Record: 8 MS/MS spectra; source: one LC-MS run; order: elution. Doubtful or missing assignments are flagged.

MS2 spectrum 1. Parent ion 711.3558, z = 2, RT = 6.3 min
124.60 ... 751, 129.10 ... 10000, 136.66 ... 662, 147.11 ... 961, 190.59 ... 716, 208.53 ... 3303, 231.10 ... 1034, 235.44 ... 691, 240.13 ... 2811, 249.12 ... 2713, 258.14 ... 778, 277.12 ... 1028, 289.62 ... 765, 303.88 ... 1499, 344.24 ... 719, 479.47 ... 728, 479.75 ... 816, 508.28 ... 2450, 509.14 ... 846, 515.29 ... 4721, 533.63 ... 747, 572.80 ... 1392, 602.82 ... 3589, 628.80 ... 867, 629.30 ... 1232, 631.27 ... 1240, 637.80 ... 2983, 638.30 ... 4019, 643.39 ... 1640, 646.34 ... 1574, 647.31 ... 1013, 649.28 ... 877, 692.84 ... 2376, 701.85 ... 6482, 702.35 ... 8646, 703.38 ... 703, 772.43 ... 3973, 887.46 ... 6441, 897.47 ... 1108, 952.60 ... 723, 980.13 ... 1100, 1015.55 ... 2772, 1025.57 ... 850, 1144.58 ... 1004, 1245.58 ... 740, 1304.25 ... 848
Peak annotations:
mz,ion
147.11,y_1
515.29,y_4
643.39,y_5
772.43,y_6
887.46,y_7
1015.55,y_8
508.28,y_8++
572.80,y_9++
646.34,y_10++
277.12,b_2
649.28,b_5
637.80,b_10++
129.10,y_1-H2O
631.27,b_5-H2O
628.80,b_10-H2O++
249.12,a_2
701.85,precursor-H2O++
240.13,EK-H2O internal
258.14,EK internal
629.30,b_10-H2O++ M+1
638.30,b_10++ M+1
702.35,precursor-H2O++ M+1
Potential peptides:
* EFEKDEKPRDK with an M+1 precursor, probability 0.99

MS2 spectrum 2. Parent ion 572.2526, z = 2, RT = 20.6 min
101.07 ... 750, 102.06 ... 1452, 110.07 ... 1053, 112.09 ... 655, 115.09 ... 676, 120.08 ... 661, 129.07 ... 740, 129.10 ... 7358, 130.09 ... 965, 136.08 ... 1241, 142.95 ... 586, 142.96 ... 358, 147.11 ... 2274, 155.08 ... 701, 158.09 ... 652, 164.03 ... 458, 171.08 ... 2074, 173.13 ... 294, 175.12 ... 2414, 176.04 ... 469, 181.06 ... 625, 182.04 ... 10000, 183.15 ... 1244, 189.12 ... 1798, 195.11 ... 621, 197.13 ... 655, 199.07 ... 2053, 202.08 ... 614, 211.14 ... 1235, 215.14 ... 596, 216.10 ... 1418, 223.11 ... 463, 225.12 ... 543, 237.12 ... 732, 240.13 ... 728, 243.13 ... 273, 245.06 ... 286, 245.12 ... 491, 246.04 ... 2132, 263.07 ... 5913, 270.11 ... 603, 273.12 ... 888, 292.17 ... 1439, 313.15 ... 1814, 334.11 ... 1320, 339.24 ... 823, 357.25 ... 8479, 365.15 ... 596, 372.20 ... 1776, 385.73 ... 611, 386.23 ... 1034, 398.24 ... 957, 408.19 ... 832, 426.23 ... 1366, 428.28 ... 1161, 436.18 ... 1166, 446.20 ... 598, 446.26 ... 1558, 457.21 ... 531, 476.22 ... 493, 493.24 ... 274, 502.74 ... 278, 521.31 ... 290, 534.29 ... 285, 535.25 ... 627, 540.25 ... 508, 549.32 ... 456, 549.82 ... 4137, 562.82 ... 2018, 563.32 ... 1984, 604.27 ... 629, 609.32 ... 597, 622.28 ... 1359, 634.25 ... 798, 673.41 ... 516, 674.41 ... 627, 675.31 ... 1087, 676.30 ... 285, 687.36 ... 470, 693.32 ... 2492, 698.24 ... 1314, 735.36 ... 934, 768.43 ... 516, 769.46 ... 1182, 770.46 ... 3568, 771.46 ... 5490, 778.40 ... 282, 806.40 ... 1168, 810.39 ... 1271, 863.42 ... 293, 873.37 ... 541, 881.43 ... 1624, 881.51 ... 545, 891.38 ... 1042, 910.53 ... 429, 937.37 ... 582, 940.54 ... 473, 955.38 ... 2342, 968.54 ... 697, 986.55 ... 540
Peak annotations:
mz,ion
189.12,y_2
446.26,y_4
609.32,y_5
810.39,y_7
881.43,y_8
263.07,b_2
334.11,b_3
698.24,b_6
955.38,b_8
863.42,y_8-H2O
199.07,b_2-CH4SO
245.06,b_2-H2O
270.11,b_3-CH4SO
634.25,b_6-CH4SO
891.38,b_8-CH4SO
937.37,b_8-H2O
540.25,precursor-CH4SO++
102.06,immonium E
136.08,immonium Y
Potential peptides:
* DM[Oxidation]ASNYKELG, probability 0.99

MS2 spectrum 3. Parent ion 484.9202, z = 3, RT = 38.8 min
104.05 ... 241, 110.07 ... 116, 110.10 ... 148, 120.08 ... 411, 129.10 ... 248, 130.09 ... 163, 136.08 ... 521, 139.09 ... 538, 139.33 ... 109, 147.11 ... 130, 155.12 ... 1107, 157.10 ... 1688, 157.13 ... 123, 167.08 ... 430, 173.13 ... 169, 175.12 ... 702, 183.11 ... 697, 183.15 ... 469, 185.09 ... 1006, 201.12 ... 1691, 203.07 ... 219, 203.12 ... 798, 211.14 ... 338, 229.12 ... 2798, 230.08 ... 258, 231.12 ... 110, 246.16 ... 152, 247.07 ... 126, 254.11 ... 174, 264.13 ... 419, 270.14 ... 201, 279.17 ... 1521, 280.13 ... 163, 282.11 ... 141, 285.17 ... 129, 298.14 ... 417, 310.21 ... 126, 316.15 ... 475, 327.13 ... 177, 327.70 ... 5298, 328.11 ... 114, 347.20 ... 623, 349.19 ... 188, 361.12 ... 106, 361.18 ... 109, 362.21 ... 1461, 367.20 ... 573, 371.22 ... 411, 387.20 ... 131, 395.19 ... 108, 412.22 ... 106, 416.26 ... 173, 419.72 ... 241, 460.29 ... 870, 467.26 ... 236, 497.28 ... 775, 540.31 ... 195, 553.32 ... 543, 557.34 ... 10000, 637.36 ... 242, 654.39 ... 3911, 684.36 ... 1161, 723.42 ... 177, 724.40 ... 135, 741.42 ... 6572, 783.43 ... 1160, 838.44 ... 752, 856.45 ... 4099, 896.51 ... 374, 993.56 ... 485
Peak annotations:
mz,ion
175.12,y_1
416.26,y_3
553.32,y_4
684.36,y_5
783.43,y_6
896.51,y_7
993.56,y_8
497.28,y_8++
231.12,b_2
203.12,a_2
104.05,immonium M
110.07,immonium H
Potential peptides:
* VMDNPLVMHQLR, probability 0.90

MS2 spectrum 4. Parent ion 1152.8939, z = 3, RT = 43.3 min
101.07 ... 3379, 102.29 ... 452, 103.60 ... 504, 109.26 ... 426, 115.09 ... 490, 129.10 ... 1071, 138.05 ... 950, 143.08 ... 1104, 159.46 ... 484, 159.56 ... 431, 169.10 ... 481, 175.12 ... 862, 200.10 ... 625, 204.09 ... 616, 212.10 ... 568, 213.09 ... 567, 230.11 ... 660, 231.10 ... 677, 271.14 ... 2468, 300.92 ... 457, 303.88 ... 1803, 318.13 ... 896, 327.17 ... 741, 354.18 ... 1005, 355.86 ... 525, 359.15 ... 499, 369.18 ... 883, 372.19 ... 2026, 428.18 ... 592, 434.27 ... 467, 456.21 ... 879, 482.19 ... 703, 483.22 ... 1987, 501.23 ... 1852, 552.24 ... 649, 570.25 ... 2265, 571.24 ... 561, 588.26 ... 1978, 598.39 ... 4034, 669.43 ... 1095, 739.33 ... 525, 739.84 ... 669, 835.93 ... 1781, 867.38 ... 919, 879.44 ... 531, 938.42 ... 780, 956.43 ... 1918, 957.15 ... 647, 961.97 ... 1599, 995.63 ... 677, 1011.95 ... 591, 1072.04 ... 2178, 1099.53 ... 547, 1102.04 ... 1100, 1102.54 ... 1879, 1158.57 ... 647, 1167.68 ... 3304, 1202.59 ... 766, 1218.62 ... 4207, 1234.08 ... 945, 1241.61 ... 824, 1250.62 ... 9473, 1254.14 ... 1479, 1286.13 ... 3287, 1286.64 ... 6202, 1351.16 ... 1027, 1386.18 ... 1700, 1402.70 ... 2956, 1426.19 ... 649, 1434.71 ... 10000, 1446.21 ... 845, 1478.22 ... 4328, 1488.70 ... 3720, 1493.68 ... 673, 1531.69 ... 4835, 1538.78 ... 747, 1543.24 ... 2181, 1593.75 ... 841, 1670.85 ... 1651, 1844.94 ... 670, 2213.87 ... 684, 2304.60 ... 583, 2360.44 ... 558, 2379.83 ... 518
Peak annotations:
mz,ion
598.39,y_6
669.43,y_7
995.63,y_10
1167.68,y_12
1670.85,y_17
835.93,y_17++
879.44,y_18++
1102.04,y_22++
1158.57,y_23++
1250.62,y_25++
1286.13,y_26++
1386.18,y_28++
1434.71,y_29++
1478.22,y_30++
143.08,b_2
271.14,b_3
372.19,b_4
501.23,b_5
588.26,b_6
956.43,b_10
129.10,y_1-H2O
1218.62,y_25-CH4SO++
1241.61,y_25-H2O++
1254.14,y_26-CH4SO++
1402.70,y_29-CH4SO++
1426.19,y_29-NH3++
1446.21,y_30-CH4SO++
354.18,b_4-H2O
483.22,b_5-H2O
570.25,b_6-H2O
571.24,b_6-NH3
739.33,b_8-NH3
867.38,b_9-H2O
938.42,b_10-H2O
115.09,a_2
169.10,PA internal
200.10,AQ internal
212.10,QT-H2O internal
213.09,TE-H2O internal
230.11,QT internal
231.10,TE internal
318.13,TES internal
359.15,QTE internal
369.18,PAEA internal
101.07,immonium Q
1102.54,y_22++ M+1
1286.64,y_26++ M+1
Potential peptides:
* AAQTESPAEAPSLTQESSPGSM[Oxidation]DGDRAVAPAGILK with an M+1 precursor, probability 0.70
* AAQTESPAEAPSLTQESSP[Oxidation]GSMDGDRAVAPAGILK with an M+1 precursor, probability 0.30
Same sequence; the site is what is uncertain.

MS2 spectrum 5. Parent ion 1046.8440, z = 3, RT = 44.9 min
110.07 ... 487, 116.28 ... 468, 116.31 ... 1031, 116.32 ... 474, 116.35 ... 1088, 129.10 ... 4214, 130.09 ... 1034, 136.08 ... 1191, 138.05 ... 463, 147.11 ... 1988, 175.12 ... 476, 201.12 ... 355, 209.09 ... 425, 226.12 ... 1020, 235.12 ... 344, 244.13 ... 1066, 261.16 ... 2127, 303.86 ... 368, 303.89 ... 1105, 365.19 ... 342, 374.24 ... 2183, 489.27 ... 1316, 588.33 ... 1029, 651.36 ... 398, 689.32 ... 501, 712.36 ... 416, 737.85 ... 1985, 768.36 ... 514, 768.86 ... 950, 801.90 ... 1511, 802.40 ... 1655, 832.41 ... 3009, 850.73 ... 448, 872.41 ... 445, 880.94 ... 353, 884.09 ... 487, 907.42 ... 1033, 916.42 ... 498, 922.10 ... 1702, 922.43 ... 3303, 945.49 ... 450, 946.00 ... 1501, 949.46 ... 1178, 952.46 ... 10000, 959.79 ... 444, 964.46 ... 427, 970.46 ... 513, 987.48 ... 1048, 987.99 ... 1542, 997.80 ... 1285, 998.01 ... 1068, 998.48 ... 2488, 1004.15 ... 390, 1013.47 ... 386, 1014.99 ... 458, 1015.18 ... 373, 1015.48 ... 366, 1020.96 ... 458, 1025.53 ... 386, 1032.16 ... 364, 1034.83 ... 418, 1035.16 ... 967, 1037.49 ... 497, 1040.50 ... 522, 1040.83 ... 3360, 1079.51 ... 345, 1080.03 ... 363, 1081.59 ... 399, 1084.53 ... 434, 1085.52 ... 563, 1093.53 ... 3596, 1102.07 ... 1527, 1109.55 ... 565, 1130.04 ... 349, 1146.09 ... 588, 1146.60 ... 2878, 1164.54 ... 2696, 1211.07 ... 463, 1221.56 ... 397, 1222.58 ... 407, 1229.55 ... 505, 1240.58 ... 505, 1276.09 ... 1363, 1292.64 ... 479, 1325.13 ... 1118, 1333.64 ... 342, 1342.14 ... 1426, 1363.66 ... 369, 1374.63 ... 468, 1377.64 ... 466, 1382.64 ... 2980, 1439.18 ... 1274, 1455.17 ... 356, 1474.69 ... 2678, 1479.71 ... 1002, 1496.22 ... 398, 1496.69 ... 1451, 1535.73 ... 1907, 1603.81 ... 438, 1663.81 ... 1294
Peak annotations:
mz,ion
147.11,y_1
261.16,y_2
374.24,y_3
489.27,y_4
588.33,y_5
1109.55,y_9
1240.58,y_10
1377.64,y_11
689.32,y_11++
1474.69,y_12
737.85,y_12++
801.90,y_13++
987.48,y_17++
1093.53,y_19++
651.36,b_5
952.46,b_7
1164.54,b_9
1292.64,b_10
1363.66,b_11
1535.73,b_13
768.36,b_13++
1663.81,b_14
832.41,b_14++
880.94,b_15++
949.46,b_16++
1014.99,b_17++
1211.07,b_20++
1325.13,b_22++
1382.64,b_23++
1439.18,b_24++
1496.22,b_25++
129.10,y_1-H2O
130.09,y_1-NH3
244.13,y_2-NH3
964.46,y_8-NH3
1222.58,y_10-H2O
1084.53,y_19-H2O++
1040.50,precursor-H2O+++
1040.83,precursor-NH3+++
235.12,PH internal
110.07,immonium H
136.08,immonium Y
768.86,b_13++ M+1
802.40,y_13++ M+1
987.99,y_17++ M+1
Potential peptides:
* FAIYRWDPDKAGDKPHMQTYEVDLNK with an M+1 precursor, probability 0.99

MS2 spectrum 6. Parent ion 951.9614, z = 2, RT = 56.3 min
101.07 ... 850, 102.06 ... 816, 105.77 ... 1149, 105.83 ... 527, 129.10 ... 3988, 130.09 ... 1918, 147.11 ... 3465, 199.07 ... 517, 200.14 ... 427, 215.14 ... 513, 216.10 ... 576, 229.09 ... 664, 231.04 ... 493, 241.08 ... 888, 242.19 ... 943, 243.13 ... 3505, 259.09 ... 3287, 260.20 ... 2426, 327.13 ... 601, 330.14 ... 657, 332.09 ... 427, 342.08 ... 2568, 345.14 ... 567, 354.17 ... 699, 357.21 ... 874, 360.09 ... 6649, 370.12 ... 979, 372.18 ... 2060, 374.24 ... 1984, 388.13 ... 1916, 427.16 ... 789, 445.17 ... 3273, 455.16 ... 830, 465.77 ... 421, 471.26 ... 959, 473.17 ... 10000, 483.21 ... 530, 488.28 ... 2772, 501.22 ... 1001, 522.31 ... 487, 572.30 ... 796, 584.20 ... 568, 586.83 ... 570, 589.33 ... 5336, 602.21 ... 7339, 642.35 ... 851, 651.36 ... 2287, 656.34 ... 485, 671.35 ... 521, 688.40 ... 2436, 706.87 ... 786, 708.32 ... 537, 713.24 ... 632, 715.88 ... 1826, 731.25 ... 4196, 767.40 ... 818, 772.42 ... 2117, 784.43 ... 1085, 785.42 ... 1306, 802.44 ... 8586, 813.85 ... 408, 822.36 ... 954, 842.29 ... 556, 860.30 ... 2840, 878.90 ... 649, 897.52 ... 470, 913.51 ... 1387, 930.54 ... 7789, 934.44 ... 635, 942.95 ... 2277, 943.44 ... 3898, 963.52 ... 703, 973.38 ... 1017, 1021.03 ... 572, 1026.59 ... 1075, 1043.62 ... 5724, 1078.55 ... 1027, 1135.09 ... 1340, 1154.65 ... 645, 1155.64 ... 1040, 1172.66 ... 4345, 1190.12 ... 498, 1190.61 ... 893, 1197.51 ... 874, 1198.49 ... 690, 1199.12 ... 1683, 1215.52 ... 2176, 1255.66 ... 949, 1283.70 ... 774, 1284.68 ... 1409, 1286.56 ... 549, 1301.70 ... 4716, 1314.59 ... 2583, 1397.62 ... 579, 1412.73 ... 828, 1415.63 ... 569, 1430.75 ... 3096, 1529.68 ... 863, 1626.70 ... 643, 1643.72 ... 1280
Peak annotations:
mz,ion
147.11,y_1
260.20,y_2
374.24,y_3
488.28,y_4
589.33,y_5
688.40,y_6
802.44,y_7
930.54,y_8
465.77,y_8++
1043.62,y_9
522.31,y_9++
1172.66,y_10
586.83,y_10++
1301.70,y_11
651.36,y_11++
1430.75,y_12
715.88,y_12++
772.42,y_13++
231.04,b_2
360.09,b_3
473.17,b_4
602.21,b_5
731.25,b_6
860.30,b_7
973.38,b_8
1215.52,b_10
1314.59,b_11
1415.63,b_12
708.32,b_12++
1529.68,b_13
1643.72,b_14
822.36,b_14++
878.90,b_15++
129.10,y_1-H2O
130.09,y_1-NH3
242.19,y_2-H2O
357.21,y_3-NH3
471.26,y_4-NH3
572.30,y_5-NH3
784.43,y_7-H2O
785.42,y_7-NH3
913.51,y_8-NH3
1026.59,y_9-NH3
1154.65,y_10-H2O
1155.64,y_10-NH3
1283.70,y_11-H2O
1284.68,y_11-NH3
642.35,y_11-H2O++
1412.73,y_12-H2O
706.87,y_12-H2O++
342.08,b_3-H2O
455.16,b_4-H2O
584.20,b_5-H2O
713.24,b_6-H2O
842.29,b_7-H2O
1197.51,b_10-H2O
1198.49,b_10-NH3
1397.62,b_12-H2O
1626.70,b_14-NH3
813.85,b_14-NH3++
332.09,a_3
445.17,a_4
942.95,precursor-H2O++
943.44,precursor-NH3++
215.14,EL-CO internal
216.10,TN internal
229.09,NN internal
241.08,EE-H2O internal
243.13,EL internal
259.09,EE internal
330.14,TNN internal
354.17,ELE-H2O internal
370.12,EEE-H2O internal
372.18,ELE internal
388.13,EEE internal
501.22,ELEE internal
102.06,immonium E
Potential peptides:
* C[Pyro-carbamidomethyl]SELEEELKNVTNNLK, probability 0.75

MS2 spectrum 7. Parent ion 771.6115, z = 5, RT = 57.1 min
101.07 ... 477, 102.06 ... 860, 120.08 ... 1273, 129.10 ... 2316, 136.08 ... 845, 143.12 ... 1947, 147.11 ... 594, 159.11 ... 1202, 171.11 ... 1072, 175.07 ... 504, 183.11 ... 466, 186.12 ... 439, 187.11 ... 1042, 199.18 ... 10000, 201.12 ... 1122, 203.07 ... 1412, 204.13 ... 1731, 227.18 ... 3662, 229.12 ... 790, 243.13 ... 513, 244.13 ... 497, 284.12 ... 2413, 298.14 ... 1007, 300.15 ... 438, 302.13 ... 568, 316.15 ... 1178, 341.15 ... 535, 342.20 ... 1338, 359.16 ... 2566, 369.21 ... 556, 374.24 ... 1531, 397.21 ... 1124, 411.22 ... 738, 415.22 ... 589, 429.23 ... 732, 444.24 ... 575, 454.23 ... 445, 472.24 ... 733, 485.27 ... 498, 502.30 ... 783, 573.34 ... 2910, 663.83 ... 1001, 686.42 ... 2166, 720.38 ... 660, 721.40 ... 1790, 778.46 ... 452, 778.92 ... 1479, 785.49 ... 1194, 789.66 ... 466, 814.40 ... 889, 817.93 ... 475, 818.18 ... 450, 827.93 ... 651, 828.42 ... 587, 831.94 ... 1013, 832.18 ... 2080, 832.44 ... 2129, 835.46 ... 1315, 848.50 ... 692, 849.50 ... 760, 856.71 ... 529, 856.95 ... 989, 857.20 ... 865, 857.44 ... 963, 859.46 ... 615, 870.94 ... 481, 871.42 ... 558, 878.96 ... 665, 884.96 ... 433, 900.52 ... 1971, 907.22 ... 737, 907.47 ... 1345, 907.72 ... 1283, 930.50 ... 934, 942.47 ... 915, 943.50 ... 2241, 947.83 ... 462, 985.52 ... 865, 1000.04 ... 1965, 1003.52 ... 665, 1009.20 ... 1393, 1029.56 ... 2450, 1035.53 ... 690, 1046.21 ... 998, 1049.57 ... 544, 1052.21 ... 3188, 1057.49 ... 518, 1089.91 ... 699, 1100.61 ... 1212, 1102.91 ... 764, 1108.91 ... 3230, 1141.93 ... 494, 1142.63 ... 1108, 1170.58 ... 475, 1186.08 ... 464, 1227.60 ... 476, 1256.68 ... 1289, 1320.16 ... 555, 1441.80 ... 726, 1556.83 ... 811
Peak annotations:
mz,ion
147.11,y_1
204.13,y_2
1556.83,b_14
778.92,b_14++
835.46,b_15++
878.96,b_16++
129.10,y_1-H2O
186.12,y_2-H2O
187.11,y_2-NH3
101.07,immonium Q
102.06,immonium E
120.08,immonium F
Potential peptides:
* TLDPSWLRGQVVGFISQEPVLFGTTIM[Oxidation]ENIRFGK with an M+2 precursor, probability 0.55

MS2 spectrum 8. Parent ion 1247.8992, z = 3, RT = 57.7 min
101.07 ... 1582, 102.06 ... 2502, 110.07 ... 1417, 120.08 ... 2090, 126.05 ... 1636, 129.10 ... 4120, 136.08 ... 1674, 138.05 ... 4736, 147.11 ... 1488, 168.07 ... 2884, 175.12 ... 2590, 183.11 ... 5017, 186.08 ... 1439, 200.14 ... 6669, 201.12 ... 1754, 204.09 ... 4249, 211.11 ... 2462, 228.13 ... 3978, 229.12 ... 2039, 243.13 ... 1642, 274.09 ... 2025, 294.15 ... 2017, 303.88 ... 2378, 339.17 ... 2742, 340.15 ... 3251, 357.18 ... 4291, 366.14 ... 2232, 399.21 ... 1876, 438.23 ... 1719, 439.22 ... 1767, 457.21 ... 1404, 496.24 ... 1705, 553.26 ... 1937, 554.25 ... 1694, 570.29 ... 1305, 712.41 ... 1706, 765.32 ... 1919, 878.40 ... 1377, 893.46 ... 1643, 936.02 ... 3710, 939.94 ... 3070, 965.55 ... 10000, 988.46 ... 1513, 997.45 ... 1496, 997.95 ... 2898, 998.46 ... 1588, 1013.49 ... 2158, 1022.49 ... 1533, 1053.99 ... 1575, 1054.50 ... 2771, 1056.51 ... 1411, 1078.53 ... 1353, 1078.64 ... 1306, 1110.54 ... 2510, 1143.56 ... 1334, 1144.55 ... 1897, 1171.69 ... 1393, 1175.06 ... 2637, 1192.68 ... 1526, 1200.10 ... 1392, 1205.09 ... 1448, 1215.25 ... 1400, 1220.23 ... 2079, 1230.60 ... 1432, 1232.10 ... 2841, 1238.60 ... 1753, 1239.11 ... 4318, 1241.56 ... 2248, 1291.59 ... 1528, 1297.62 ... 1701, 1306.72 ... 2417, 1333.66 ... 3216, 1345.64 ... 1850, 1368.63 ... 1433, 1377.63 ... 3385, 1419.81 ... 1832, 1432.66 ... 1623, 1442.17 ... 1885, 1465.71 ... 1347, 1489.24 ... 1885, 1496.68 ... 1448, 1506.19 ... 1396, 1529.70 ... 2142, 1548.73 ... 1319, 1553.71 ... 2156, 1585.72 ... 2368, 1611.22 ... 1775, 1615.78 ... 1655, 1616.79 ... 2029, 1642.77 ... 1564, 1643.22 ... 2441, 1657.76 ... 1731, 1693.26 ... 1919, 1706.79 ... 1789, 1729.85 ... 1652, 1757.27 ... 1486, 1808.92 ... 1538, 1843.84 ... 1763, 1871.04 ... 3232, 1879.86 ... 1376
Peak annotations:
mz,ion
147.11,y_1
294.15,y_2
457.21,y_3
570.29,y_4
1144.55,y_9
1548.73,y_12
1706.79,y_14
939.94,y_16++
997.45,y_17++
1053.99,y_18++
1110.54,y_19++
1175.06,y_20++
228.13,b_2
357.18,b_3
129.10,y_1-H2O
1078.53,y_19-CH4SO++
1368.63,y_23-NH3++
1432.66,y_24-NH3++
1496.68,y_25-NH3++
211.11,b_2-NH3
339.17,b_3-H2O
340.15,b_3-NH3
438.23,b_4-H2O
439.22,b_4-NH3
553.26,b_5-H2O
554.25,b_5-NH3
101.07,a_1
200.14,a_2
1241.56,precursor-NH3+++
102.06,immonium E
120.08,immonium F
136.08,immonium Y
997.95,y_17++ M+1
1054.50,y_18++ M+1
Potential peptides:
* QVEVDC[Carbamidomethyl]QQC[Carbamidomethyl]MLEILDTAGTEQFTAMRDLYM[Oxidation]K with an M+2 precursor, probability 0.75
* QVEVDC[Carbamidomethyl]QQ[Deamidated]C[Carbamidomethyl]MLEILDTAGTEQFTAMRDLYM[Oxidation]K with an M+1 precursor, probability 0.10
* QVEVDC[Carbamidomethyl]Q[Deamidated]QC[Carbamidomethyl]MLEILDTAGTEQFTAMRDLYM[Oxidation]K with an M+1 precursor, probability 0.10
The extra dalton could be deamidation or an isotope peak.

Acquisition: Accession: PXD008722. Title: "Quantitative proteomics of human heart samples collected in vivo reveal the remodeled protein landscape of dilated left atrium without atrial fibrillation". Species of origin: Homo sapiens. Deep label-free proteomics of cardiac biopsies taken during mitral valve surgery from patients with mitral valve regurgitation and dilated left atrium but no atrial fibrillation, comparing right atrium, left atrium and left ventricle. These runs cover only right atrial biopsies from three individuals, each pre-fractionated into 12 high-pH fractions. The sample: material: right atrium biopsy; clinical group: mitral valve regurgitation; fraction: 4. Protease for the digest: trypsin. Tandem mass spectra were obtained on Q Exactive by means of HCD fragmentation.